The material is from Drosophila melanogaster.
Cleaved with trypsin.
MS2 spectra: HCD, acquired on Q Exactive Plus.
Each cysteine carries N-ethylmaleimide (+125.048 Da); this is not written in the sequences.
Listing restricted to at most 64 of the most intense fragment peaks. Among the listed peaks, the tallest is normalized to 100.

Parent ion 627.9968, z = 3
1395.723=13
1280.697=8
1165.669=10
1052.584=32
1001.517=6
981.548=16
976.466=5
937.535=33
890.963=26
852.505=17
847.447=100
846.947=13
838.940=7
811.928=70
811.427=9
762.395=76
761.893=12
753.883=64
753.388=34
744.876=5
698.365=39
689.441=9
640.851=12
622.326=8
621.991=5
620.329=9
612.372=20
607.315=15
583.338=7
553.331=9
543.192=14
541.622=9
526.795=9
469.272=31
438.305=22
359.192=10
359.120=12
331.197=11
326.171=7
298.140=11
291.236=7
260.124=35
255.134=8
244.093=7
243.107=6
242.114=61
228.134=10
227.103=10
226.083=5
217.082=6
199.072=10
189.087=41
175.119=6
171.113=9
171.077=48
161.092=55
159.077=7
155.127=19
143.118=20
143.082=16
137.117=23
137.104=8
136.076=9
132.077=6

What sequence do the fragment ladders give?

The precursor's neutral mass is 1880.969 Da, given m/z 627.9968 and charge 3+.

Start at 19.018 (water plus a proton) and follow the y series from the C-terminus:
y1 155.127: +136.109 = K(+8.01)
y2 291.236: +136.109 = K(+8.01)
y3 438.305: +147.069 = F
y4 553.331: +115.026 = D
y5 689.441: +136.110 = K(+8.01)
y6 852.505: +163.064 = Y
y7 981.548: +129.043 = E
y8 1052.584: +71.036 = A
y9 1165.669: +113.085 = L/I
y10 1280.697: +115.028 = D
y11 1395.723: +115.026 = D
Step from the final y ion to the whole peptide (MH+): 486.25 = an unresolved gap

The b ions, taken from the N-terminus, build up from a proton (1.007):
b2 189.087: +188.080 = a gap that could be G + M, or S + T
b3 260.124: +71.037 = A
b4 359.192: +99.068 = V

From b 359.192, y 1395.723 and the neutral mass: 128.07 = Q

Reading, N- to C-terminus: [188.080]AVQDDLAEYK(+8)DFK(+8)K(+8) (unresolved stretches are given as masses). Read L as L or I.

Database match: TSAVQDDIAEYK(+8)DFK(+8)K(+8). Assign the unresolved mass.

- TS: calculated 188.080, observed 188.080
Total: 1880.958 Da calculated, 1880.969 Da from the precursor.

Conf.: 99%
Explained peaks: y14++ 847.447, y12++ 762.395, y13++ 811.928, y12-NH3++ 753.883, b3-H2O+ 242.114, a2+ 161.092, b2-H2O+ 171.077, b2+ 189.087, y11++ 698.365, b3+ 260.124, y12-H2O++ 753.388, y8+ 1052.584, y15++ 890.963, y1-H2O+ 137.117, y3+ 438.305, internal-AV-CO 143.118, y1+ 155.127, y6+ 852.505, y7+ 981.548, y11+ 1395.723, internal-QDD 359.120, y10++ 640.851, a4+ 331.197, b4+ 359.192, y9+ 1165.669, internal-VQ 228.134, y4+ 553.331, y5+ 689.441, y8++ 526.795, y13+++ 541.622, immonium Y 136.076, internal-AV 171.113, y10+ 1280.697, prec-H2O+++ M+1 622.326, internal-QD 244.093, y14-NH3++ 838.940, y2+ 291.236, y9++ 583.338, internal-SA 159.077, prec-H2O+++ 621.991